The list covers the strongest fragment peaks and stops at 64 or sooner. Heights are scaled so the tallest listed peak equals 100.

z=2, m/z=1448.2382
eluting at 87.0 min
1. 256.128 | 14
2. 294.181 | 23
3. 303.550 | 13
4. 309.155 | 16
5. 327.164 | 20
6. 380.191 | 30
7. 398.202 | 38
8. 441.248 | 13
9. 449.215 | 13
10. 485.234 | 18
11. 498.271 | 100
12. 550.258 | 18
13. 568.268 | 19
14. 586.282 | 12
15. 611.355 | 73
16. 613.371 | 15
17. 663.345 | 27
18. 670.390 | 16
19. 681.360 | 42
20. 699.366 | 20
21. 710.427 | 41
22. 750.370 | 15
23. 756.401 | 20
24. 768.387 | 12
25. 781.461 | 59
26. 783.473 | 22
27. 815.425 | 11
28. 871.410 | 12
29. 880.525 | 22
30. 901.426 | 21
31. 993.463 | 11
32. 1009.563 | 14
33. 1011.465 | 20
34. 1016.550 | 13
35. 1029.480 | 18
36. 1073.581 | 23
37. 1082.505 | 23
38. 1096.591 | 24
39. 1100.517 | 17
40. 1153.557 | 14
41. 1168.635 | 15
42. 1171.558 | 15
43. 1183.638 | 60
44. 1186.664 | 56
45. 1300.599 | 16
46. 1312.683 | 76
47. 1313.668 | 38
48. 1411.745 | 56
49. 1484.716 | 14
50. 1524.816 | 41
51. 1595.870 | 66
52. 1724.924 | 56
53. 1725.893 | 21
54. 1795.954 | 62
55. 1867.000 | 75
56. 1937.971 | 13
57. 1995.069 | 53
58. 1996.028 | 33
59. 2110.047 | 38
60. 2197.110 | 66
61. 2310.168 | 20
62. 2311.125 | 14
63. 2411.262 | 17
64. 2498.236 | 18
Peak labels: 294.181 (y2 +FK); 441.248 (y3 +F); 498.271 (y4 +G); 611.355 (y5 +I); 710.427 (y6 +V); 781.461 (y7 +A); 880.525 (y8 +V); 1009.563 (y9 +E); 1096.591 (y10 +S); 1183.638 (y11 +S); 1312.683 (y12 +E); 1411.745 (y13 +V); 1524.816 (y14 +L); 1595.870 (y15 +A); 1724.924 (y16 +E); 1795.954 (y17 +A); 1867.000 (y18 +A); 1995.069 (y20 +GA); 2110.047 (y21 +D); 2197.110 (y22 +S); 2310.168 (y23 +L); 2411.262 (y24 +T); 2498.236 (y25 +S); 256.128 (b3 +TGP); 327.164 (b4 +A); 398.202 (b5 +A); 485.234 (b6 +S); 586.282 (b7 +T); 699.366 (b8 +L); 901.426 (b10 +SD); 1029.480 (b12 +GA); 1100.517 (b13 +A); 1171.558 (b14 +A); 1300.599 (b15 +E); 1484.716 (b17 +AL); 309.155 (b4-H2O); 380.191 (b5-H2O); 568.268 (b7-H2O); 681.360 (b8-H2O); 768.387 (b9-H2O); 1011.465 (b12-H2O); 1082.505 (b13-H2O); 1153.557 (b14-H2O)
Candidate peptides:
#1 TGPAASTLSDGAAAEALVESSEVAVIGFFK (secure)
Modifications: none
Calculated monoisotopic mass: 2894.4549 Da
Error: +2.4 ppm
Matched intensity: 78%
Backbone bonds with an ion: 25 of 29
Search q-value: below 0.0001
Protein: Protein disulfide-isomerase (P4HB, P05307)
Taxon: Bos taurus
Order not fixed by the main ion series: T1-P3, G11-A12, F29-K30

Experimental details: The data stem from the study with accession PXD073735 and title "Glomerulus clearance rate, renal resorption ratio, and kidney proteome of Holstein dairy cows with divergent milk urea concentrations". Organism of origin: Bos taurus. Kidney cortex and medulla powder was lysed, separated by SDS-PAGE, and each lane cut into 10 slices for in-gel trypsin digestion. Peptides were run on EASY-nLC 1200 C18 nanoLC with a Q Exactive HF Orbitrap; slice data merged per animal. Experimental condition: strain: German Holstein; material: kidney cortex and medulla; medium: total mixed ration, 15% crude protein. Enzyme: trypsin. Run on Q Exactive HF.